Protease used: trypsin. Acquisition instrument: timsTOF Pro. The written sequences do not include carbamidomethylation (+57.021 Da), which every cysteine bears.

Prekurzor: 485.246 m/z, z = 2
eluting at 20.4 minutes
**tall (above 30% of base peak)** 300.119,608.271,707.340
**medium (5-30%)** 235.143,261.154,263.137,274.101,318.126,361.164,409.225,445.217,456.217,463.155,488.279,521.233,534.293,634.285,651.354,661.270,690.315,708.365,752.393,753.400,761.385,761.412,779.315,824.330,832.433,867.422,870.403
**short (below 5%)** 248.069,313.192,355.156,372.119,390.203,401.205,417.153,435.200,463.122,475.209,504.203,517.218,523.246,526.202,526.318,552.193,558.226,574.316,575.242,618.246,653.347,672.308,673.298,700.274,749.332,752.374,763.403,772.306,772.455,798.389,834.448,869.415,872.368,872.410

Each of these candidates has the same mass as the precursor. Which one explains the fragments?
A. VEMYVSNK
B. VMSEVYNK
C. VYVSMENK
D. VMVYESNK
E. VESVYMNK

C: VYVSMENK.

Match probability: 0.90
Peaks accounted for:
235.143: a(2)
261.154: y(2)
263.137: b(2)
390.203: y(3)
504.203: y(4)-NH3
521.233: y(4)
608.271: y(5)
690.315: y(6)-NH3
707.340: y(6)
870.403: y(7)